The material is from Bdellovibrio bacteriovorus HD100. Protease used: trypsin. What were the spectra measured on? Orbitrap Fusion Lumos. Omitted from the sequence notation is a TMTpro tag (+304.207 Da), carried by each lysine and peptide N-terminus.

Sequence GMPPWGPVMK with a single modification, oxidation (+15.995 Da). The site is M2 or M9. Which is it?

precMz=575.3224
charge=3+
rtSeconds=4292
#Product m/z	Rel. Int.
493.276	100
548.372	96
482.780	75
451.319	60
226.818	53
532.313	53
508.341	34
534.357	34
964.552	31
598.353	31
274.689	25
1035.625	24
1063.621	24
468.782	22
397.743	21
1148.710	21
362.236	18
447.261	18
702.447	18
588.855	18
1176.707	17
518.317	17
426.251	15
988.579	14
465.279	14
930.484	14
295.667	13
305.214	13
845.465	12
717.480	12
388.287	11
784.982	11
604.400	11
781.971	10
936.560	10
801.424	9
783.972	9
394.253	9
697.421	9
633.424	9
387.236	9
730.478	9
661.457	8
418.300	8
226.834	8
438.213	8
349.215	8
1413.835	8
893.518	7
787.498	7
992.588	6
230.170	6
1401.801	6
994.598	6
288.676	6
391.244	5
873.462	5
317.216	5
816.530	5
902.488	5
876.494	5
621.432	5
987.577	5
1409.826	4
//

When tested against y4(2+) at 397.743, b2 at 493.276 and y2 at 598.353, the placement at M9 holds and the placement at M2 does not. M9 is the site: GMPPWGPVM(ox)K.

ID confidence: 99%
Peak assignments: 305.214 -> whole tag, 317.216 -> y3-64(2+), 349.215 -> y3(2+), 362.236 -> b1, 394.253 -> y5-64(2+), 397.743 -> y4(2+), 426.251 -> y5(2+), 438.213 -> PPWG internal, 451.319 -> y1, 465.279 -> a2, 493.276 -> b2, 534.357 -> y2-64, 598.353 -> y2, 633.424 -> y3-64, 697.421 -> y3, 730.478 -> y4-64, 787.498 -> y5-64, 845.465 -> a5, 873.462 -> b5, 902.488 -> a6, 930.484 -> b6